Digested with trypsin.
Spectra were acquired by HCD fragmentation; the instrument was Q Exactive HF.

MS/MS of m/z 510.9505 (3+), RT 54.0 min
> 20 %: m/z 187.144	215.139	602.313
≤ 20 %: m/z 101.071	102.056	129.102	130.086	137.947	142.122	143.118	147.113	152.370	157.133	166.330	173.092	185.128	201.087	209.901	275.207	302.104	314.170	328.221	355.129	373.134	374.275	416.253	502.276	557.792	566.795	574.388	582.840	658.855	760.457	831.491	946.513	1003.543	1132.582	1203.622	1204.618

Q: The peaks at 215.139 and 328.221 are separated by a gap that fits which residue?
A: Subtraction gives 113.082, which matches the residue mass of leucine or isoleucine (L/I) (113.084).

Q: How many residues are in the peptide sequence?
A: Number of residues: 15.

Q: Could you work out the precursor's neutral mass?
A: The neutral mass is 1529.830 Da, from (m/z − 1.00728) × 3.

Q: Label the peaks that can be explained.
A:
147.113: y1 +K
275.207: y2 +K
374.275: y3 +V
574.388: y5 +SI
760.457: y7 +GE
831.491: y8 +A
416.253: y8++
946.513: y9 +D
1003.543: y10 +G
502.276: y10++
1132.582: y11 +E
566.795: y11++
1203.622: y12 +A
602.313: y12++
658.855: y13++ +I
215.139: b2 +TI
328.221: b3 +I
129.102: y1-H2O
130.086: y1-NH3
557.792: y11-H2O++
187.144: a2
157.133: internal IA-CO
173.092: internal AE-CO
185.128: internal IA
201.087: internal AE
314.170: internal IAE
373.134: internal AEGD
102.056: imm(E)
1204.618: y12 iso1

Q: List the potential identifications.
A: TIIAEGDAGESIVKK (confident, 99%)

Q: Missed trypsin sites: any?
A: The chain stayed uncut after K14, which makes 1.

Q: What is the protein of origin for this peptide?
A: Universal stress protein UspA (BSQ49_10325, A0A3S6QR11, Liquorilactobacillus hordei), residues 87 to 101.

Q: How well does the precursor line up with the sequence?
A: The theoretical m/z is 510.9506, which gives an error of -0.3 ppm.

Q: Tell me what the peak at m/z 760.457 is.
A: m/z 760.457 is assigned as y7, that is, the last 7 residues (GESIVKK), charge 1+.